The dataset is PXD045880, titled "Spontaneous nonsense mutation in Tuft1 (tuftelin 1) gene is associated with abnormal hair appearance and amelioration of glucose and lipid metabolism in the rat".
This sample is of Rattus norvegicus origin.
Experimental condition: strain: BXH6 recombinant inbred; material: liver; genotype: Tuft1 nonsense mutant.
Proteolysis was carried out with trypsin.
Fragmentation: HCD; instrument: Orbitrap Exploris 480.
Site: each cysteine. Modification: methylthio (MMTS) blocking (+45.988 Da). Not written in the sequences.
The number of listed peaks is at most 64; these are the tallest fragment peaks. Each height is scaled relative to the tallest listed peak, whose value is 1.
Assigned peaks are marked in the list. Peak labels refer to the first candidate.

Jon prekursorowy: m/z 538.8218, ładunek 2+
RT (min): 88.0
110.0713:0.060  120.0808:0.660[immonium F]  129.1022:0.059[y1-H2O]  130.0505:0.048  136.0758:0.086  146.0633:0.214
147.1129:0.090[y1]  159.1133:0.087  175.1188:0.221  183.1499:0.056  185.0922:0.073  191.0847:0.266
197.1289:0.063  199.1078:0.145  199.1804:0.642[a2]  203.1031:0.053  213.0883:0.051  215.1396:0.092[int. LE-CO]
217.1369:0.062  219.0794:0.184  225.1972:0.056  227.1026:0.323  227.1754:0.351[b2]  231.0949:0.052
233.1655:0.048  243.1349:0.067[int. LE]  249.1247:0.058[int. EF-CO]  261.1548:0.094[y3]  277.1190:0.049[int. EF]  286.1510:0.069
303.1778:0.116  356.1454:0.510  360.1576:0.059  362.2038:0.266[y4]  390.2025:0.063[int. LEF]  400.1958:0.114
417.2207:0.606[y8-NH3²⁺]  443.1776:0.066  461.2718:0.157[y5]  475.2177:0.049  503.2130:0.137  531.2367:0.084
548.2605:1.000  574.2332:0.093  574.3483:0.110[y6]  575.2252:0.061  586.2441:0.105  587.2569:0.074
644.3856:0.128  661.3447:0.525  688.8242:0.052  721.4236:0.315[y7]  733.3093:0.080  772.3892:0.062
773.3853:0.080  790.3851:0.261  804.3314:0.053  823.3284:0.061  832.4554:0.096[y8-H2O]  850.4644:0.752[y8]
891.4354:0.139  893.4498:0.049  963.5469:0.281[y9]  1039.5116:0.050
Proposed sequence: ILEFLVTGGK
Confidence: 0.99
Modified residues: none | Elemental formula: C51H85N11O14 | Theoretical neutral mass: 1075.6277 Da | Share of listed intensity explained: 44% | Backbone bonds with an ion: 8 of 9 | Protein: Solute carrier family 43, member 1 (Slc43a1, A0A8I6A4J7) | Protein positions: 370-379 | Residues whose order the peaks leave open: none
Likely also present: MSPEEFTEIMNQR (3+, m/z 537.91): y1 175.1188, b2 219.0794, y2 303.1778, y4 548.2605, y5 661.3447, y6 790.3851, y7 891.4354